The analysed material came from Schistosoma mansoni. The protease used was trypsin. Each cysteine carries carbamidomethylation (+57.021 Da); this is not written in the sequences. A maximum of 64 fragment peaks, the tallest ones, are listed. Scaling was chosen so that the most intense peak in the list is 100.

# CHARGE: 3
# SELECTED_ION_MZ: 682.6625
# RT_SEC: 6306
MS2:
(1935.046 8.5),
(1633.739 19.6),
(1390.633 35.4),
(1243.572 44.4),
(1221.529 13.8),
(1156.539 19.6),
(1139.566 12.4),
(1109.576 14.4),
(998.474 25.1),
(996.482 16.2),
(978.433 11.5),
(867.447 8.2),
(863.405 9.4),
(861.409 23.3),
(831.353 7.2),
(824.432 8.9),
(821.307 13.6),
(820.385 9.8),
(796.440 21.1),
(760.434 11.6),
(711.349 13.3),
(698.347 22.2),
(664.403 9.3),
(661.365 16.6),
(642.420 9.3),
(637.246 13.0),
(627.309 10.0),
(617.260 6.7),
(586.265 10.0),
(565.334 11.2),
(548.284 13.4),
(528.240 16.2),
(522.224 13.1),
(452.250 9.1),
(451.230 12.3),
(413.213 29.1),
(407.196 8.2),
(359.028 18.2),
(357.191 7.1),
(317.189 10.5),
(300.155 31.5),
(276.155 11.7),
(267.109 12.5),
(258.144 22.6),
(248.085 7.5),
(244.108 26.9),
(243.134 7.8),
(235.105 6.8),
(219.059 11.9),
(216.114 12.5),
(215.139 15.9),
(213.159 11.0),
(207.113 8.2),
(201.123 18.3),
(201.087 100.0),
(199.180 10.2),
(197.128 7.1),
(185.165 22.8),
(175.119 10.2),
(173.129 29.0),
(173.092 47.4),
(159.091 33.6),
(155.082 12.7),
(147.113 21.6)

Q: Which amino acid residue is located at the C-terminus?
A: The residue is lysine (K).

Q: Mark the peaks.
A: y1 at 147.113 | y2 at 276.155 | y3 at 413.213 | y3²⁺ at 207.113 | y4 at 528.240 | y5 at 627.309 | y6 at 698.347 | y7 at 861.409 | y8 at 998.474 | y10 at 1156.539 | y11 at 1243.572 | y12 at 1390.633 | b2 at 201.087 | b3 at 300.155 | y2-H2O at 258.144 | b5-H2O at 452.250 | a2 at 173.092 | internal-VL-CO at 185.165 | internal-VL at 213.159 | internal-GW-CO at 216.114 | internal-FS at 235.105 | internal-GW at 244.108 | internal-HE at 267.109 | internal-LGW at 357.191 | imm. W at 159.091

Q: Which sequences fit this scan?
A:
* AEVLGWFSGTHYAVDHEK - confident